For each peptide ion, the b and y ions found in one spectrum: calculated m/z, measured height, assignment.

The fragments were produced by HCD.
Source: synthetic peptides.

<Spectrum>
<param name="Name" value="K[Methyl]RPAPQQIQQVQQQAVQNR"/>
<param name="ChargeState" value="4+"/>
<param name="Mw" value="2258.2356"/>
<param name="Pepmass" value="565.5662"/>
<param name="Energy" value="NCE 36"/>
<moz>175.119 299.219 346.714 354.545 410.743 417.220 467.285 516.289 531.314 587.326 595.344 644.878 708.907 715.385 772.936 820.479 843.443 933.563 971.502 1061.621</moz>
<i>1100 400 300 400 3300 2199 3999 3300 5600 6000 9999 3501 2099 3999 900 1300 3200 1300 1200 400</i>
<assignment>"y1" "b2" "b6^2+" "b9^3+" "b7^2+" "y3" "b8^2+" "y4" "b9^2+" "y5" "b10^2+" "b11^2+" "b12^2+" "y6" "b13^2+" "b7" "y7" "b8" "y8" "b9"</assignment>
</Spectrum>

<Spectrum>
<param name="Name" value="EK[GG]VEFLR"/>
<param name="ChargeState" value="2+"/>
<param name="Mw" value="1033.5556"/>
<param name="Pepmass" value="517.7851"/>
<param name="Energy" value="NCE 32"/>
<moz>175.119 288.203 372.188 435.271 471.256 564.314 663.382 905.520</moz>
<i>1899 1500 700 3401 700 6498 9999 200</i>
<assignment>"y1" "y2" "b2" "y3" "b3" "y4" "y5" "y6"</assignment>
</Spectrum>

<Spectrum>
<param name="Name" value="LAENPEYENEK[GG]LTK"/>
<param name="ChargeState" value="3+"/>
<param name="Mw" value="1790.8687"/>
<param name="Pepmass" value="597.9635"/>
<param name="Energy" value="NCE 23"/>
<moz>147.113 185.128 248.160 314.171 361.245 423.738 428.214 488.259 525.267 569.791 603.382 634.312 654.309 682.838 732.425 739.860 804.381 817.373 823.389 839.900 846.468 946.415 975.511 1138.574 1364.669</moz>
<i>1300 4299 1300 1000 1300 500 1600 400 400 800 1200 400 1500 9999 800 3999 8100 900 1200 7402 2199 400 1200 1200 600</i>
<assignment>"y1" "b2" "y2" "b3" "y3" "y6^2+" "b4" "y7^2+" "b5" "y8^2+" "y4" "y9^2+" "b6" "y10^2+" "y5" "y11^2+" "y12^2+" "b7" "b13^2+" "y13^2+" "y6" "b8" "y7" "y8" "y10"</assignment>
</Spectrum>

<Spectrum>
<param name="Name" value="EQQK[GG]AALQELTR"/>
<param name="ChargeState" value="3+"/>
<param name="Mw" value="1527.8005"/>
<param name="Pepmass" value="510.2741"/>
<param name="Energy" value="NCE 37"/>
<moz>175.119 258.108 276.167 323.680 386.167 389.251 442.235 518.293 646.352 759.436 770.379 830.473 901.510</moz>
<i>4899 1700 2600 200 200 5400 600 9799 9999 4499 300 3100 1999</i>
<assignment>"y1" "b2" "y2" "y5^2+" "b3" "y3" "b7^2+" "y4" "y5" "y6" "b6" "y7" "y8"</assignment>
</Spectrum>

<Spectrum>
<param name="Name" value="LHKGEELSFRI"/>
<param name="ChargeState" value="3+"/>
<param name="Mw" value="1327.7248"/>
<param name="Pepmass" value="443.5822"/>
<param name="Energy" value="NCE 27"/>
<moz>132.102 251.150 261.655 283.158 288.203 318.197 347.680 379.245 404.222 435.271 436.267 447.738 522.303 539.798 565.309 599.322 608.328 635.388 694.352 764.430 807.436 950.494</moz>
<i>200 1200 600 300 400 400 1400 200 1700 2400 600 300 9999 2300 500 900 5600 2300 1700 400 200 600</i>
<assignment>"y1" "b2" "y4^2+" "b5^2+" "y2" "y5^2+" "b6^2+" "b3" "b7^2+" "y3" "b4" "b8^2+" "y4" "y9^2+" "b5" "b10^2+" "y10^2+" "y5" "b6" "y6" "b7" "y8"</assignment>
</Spectrum>

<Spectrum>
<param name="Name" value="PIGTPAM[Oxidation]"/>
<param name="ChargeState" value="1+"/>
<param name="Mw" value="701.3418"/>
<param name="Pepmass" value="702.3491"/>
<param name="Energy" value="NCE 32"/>
<moz>166.053 211.144 237.090 268.166 334.143 369.213 435.191 492.212 537.303</moz>
<i>2700 1000 1200 1100 9999 2700 600 200 600</i>
<assignment>"y1" "b2" "y2" "b3" "y3" "b4" "y4" "y5" "b6"</assignment>
</Spectrum>

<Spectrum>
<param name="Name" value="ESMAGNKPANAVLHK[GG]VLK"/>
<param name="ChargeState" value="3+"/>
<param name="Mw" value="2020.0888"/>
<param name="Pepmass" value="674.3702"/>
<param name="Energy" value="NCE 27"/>
<moz>147.113 217.082 260.197 348.122 359.265 369.735 426.277 475.811 511.329 536.248 585.782 601.403 642.324 652.396 716.443 738.462 773.465 801.976 831.923 837.494 851.546 881.457 903.014 937.999 946.530 950.615 1021.652 1071.489 1170.557 1303.784</moz>
<i>3798 2800 3601 1500 900 1800 1400 900 700 1899 700 1899 900 3401 1999 4499 1200 8100 700 9999 5200 1200 5000 2700 2300 1300 700 700 900 1700</i>
<assignment>"y1" "b2" "y2" "b3" "y3" "y5^2+" "y6^2+" "y7^2+" "y8^2+" "b11^2+" "b12^2+" "y4" "b13^2+" "y11^2+" "y12^2+" "y5" "y13^2+" "y14^2+" "b15^2+" "y15^2+" "y6" "b16^2+" "y16^2+" "b17^2+" "y17^2+" "y7" "y8" "b11" "b12" "y11"</assignment>
</Spectrum>

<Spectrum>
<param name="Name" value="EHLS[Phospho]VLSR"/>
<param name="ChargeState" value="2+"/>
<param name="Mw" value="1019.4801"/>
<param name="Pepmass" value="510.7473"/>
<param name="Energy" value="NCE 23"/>
<moz>175.119 262.151 267.109 375.235 380.193 446.226 474.303 641.302 754.386 759.344</moz>
<i>3798 4299 9999 4899 4699 6401 2400 5898 6201 1200</i>
<assignment>"y1" "y2" "b2" "y3" "b3" "y7^2+" "y4" "y5" "y6" "b6"</assignment>
</Spectrum>